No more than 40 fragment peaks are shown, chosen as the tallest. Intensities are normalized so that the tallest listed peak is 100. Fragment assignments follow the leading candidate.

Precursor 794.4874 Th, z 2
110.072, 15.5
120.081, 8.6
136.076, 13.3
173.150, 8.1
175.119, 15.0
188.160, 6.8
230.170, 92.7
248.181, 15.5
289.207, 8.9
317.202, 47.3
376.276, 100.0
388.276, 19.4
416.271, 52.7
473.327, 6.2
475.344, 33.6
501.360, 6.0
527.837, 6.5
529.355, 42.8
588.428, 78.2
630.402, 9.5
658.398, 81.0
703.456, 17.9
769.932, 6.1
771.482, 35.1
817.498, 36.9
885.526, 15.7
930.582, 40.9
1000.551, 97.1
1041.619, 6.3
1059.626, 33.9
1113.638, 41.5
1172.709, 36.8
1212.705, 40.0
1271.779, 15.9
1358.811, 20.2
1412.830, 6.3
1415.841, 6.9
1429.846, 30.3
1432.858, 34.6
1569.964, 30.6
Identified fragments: y1 at 376.276, y2 at 475.344, y3 at 588.428, y4 at 703.456, y5 at 817.498, y6 at 930.582, y7 at 1059.626, y8 at 1172.709, y9 at 1271.779, b1 at 317.202, b2 at 416.271, b3 at 529.355, b4 at 658.398, b5 at 771.482, b6 at 885.526, b7 at 1000.551, b8 at 1113.638, b9 at 1212.705, y7-H2O at 1041.619, a1 at 289.207, a2 at 388.276, a3 at 501.360, a4 at 630.402, tag ion at 230.170
Best candidate: (+229.16)-SVLELNDLVK(+229.16), high, 99%
Mods: a TMT 6/10/11-plex tag on the N-terminus and a TMT 6/10/11-plex tag on K10
Molecular formula: C66[13C]8H128N14[15N]2O21
Theoretical neutral mass: 1586.9649 Da
Bond coverage: 9 of 9
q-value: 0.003
Protein: Large ribosomal subunit protein bL12 (rplL, P66061)
Protein positions: 15-24
Termini: one end was not made by the enzyme

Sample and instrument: The sample derives from Staphylococcus aureus. The sample: tmt mix: ticagrelor doses and temperatures (2D thermal proteome profiling). The sample was digested using trypsin. Mass spectrometer used: Q Exactive.